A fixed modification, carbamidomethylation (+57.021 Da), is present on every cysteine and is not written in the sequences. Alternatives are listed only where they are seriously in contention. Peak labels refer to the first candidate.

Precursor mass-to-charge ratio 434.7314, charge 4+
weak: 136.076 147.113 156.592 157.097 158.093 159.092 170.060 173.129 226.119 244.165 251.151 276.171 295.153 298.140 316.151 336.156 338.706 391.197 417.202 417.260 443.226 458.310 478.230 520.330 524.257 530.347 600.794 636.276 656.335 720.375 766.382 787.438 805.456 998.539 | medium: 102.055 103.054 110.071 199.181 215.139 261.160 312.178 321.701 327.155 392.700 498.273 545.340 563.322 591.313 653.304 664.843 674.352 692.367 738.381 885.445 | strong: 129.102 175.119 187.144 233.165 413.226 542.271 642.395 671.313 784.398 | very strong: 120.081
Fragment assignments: 175.119 [y1 +R]; 312.178 [y2 +H]; 156.592 [y2^2]; 413.226 [y3 +T]; 542.271 [y4 +E]; 671.313 [y5 +E]; 336.156 [y5^2]; 784.398 [y6 +L]; 392.700 [y6^2]; 885.445 [y7 +T]; 443.226 [y7^2]; 998.539 [y8 +L]; 600.794 [y10^2 +DS]; 664.843 [y11^2 +K]; 261.160 [b2 +FL]; 738.381 [b6]; 158.093 [y1-NH3]; 295.153 [y2-NH3]; 524.257 [y4-H2O]; 653.304 [y5-H2O]; 327.155 [y5-H2O^2]; 766.382 [y6-H2O]; 656.335 [y11-NH3^2]; 720.375 [b6-H2O]; 233.165 [a2]; 187.144 [LT-CO internal]; 215.139 [LT internal]; 276.171 [FK internal]; 298.140 [DSL-H2O internal]; 316.151 [DSL internal]; 391.197 [FKD internal]; 417.202 [DSLT internal]; 478.230 [FKDS internal]; 102.055 [E immonium]; 110.071 [H immonium]; 120.081 [F immonium]
Likeliest peptide: FLFKDSLTLEETHR (confident)
Mods: none; Precursor error: +1.4 ppm; Matched intensity: 73%; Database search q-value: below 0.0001; Organism: Toxoplasma gondii; Measured neutral mass: 1734.896 Da; Order taken from the database: F1-L2, D5-S6

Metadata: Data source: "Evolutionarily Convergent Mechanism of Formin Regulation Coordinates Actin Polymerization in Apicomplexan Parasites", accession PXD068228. Sample origin: Toxoplasma gondii ME49. Experimental condition: strain: ME49; extract: in-gel tryptic digest. Digestion enzyme: trypsin. Run on Orbitrap Eclipse.